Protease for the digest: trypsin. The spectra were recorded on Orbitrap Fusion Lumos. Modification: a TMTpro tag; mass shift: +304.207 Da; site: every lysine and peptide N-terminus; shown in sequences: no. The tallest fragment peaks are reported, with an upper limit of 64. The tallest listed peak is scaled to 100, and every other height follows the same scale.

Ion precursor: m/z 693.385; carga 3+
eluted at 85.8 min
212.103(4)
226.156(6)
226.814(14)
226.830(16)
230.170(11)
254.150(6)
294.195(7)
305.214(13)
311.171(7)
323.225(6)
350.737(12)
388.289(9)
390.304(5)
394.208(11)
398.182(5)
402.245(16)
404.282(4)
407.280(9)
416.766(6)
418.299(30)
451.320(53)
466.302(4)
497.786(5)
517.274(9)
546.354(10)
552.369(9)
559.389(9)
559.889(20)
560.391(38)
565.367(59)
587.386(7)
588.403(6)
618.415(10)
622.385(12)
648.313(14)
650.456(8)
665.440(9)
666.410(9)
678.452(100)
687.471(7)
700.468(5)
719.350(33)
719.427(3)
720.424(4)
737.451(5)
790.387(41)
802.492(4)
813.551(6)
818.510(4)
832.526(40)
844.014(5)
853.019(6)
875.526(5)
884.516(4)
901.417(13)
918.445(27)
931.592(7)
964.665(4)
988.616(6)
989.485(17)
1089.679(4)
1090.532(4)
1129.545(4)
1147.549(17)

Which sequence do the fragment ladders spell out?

In neutral form, the 3+ precursor at m/z 693.385 has a mass of 2077.133 Da.

y ladder from the C-terminus, baseline water + proton = 19.018:
y(n) 402.245: +383.227 = residues left unassigned
y(n) 517.274: +115.029 = D
y(n) 648.313: +131.039 = M
y(n) 719.350: +71.037 = A
y(n) 790.387: +71.037 = A
y(n) 918.445: +128.058 = Q
y(n) 989.485: +71.040 = A
y(n) 1090.532: +101.047 = T
y(n) 1147.549: +57.017 = G
From the last y ion to the intact peptide (MH+): 930.59 = residues left unassigned

b ions, from the N-terminus, starting at a proton (1.007):
b1 418.299: +417.292 = L/I with the terminal +304.21
b2 565.367: +147.068 = F
b3 678.452: +113.085 = L/I
b5 832.526: +154.074 = a gap that may be G + P (this step gives no order)
b6 931.592: +99.066 = V
b7 988.616: +57.024 = G

That gives LFL<gap 154.074>VGTAQAAMD<gap 383.227>; these steps do not settle the rest. Any L could be I.

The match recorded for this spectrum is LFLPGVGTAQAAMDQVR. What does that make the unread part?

PG accounts for the 154.074 gap (calc. 154.074).
QVR accounts for the 383.227 gap (calc. 383.228).
The whole peptide comes to 2077.131 Da, against 2077.133 measured.

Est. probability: 0.99
Fragment assignments: 678.452 = b3; 565.367 = b2; 790.387 = y7; 832.526 = b5; 719.350 = y6; 418.299 = b1; 918.445 = y8; 989.485 = y9; 1147.549 = y11; 402.245 = y3; 648.313 = y5; 305.214 = tag ion; 901.417 = y8-NH3; 517.274 = y4; 650.456 = a3; 931.592 = b6; 311.171 = internal-PGVG; 254.150 = internal-PGV; 988.616 = b7; 390.304 = a1; 1129.545 = y11-H2O; 1090.532 = y10